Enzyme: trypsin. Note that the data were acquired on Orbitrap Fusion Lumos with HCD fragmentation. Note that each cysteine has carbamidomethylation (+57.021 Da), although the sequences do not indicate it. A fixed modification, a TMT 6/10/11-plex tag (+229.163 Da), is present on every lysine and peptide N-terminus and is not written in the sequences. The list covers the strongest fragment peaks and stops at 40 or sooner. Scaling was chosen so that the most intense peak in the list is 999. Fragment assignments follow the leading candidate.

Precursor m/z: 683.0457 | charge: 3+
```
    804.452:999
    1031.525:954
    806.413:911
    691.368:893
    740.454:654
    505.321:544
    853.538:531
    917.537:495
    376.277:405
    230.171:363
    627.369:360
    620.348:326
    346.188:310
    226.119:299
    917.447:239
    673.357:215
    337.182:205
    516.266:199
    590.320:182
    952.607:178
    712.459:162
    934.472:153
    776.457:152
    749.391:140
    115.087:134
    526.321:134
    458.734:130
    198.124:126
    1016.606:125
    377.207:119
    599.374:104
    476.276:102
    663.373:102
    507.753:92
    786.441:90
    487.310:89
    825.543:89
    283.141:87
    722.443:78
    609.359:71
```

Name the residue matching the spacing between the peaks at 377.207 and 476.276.
Measured gap 99.069 versus residue mass 99.068: a match to valine (V).

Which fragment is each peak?
y1: 376.28
y2: 505.32
y3: 620.35
y4: 749.39
y5: 806.41
y6: 934.47
y7: 1031.53
y7++: 516.27
b1: 377.21
b2: 476.28
b3: 590.32
b4: 691.37
b5: 804.45
b6: 917.54
b7: 1016.61
y2-H2O: 487.31
y6-NH3: 917.45
y6-H2O++: 458.73
y7-NH3++: 507.75
b3-CH4SO: 526.32
b4-CH4SO: 627.37
b4-H2O: 673.36
b5-CH4SO: 740.45
b6-CH4SO: 853.54
b7-CH4SO: 952.61
a4: 663.37
a5: 776.46
int PQ-CO: 198.12
int PQ: 226.12
int PQG: 283.14
tag ion: 230.17

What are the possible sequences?
1) M[+15.9949]VNTLIVPQGEDEK - 99%